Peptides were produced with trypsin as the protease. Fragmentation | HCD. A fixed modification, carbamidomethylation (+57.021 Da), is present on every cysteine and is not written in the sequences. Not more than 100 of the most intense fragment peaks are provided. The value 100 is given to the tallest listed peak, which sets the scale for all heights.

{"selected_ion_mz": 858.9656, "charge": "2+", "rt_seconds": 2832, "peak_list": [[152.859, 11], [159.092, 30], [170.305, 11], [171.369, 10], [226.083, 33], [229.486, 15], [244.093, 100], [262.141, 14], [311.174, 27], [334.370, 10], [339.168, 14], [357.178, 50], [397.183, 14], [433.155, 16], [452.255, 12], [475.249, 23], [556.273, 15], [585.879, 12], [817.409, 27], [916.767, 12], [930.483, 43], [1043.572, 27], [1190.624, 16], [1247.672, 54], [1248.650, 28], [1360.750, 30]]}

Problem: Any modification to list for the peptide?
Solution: No, nothing to report.

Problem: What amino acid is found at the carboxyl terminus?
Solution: Lysine [K].

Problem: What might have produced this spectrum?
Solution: {"ENILGFLIDNINVDK": "secure, 99%"}

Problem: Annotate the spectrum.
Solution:
226.083: b2-H2O
244.093: b2
262.141: y2
339.168: b3-H2O
357.178: b3
452.255: b4-H2O
475.249: y4
817.409: y7
930.483: y8
1043.572: y9
1190.624: y10
1247.672: y11
1360.750: y12